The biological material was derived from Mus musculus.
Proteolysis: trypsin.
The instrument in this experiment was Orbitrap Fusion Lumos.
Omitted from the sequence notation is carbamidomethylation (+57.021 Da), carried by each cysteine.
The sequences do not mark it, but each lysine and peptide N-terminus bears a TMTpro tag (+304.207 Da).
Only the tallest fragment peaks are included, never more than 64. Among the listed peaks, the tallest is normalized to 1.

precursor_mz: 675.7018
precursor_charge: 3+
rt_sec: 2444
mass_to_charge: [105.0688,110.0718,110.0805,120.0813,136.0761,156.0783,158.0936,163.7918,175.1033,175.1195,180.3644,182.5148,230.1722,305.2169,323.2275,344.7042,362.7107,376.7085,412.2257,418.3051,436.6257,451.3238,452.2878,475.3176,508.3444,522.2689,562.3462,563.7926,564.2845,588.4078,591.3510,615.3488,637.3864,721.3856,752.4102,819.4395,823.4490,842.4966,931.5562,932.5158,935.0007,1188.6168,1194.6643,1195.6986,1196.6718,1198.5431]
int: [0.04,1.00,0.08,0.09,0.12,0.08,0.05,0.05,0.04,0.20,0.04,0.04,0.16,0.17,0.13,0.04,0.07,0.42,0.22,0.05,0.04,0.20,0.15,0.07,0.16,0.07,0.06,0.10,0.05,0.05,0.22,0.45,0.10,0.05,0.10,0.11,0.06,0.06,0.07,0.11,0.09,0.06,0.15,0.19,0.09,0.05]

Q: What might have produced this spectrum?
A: FYHAYGTLMEGK (99%)

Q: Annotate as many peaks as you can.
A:
m/z 110.0718: Imm-H
m/z 120.0813: Imm-F
m/z 136.0761: Imm-Y
m/z 305.2169: whole tag
m/z 376.7085: b3++
m/z 412.2257: b4++
m/z 451.3238: y1
m/z 452.2878: b1
m/z 508.3444: y2
m/z 522.2689: b6++
m/z 563.7926: b7-H2O++
m/z 615.3488: b2
m/z 637.3864: y3
m/z 752.4102: b3
m/z 823.4490: b4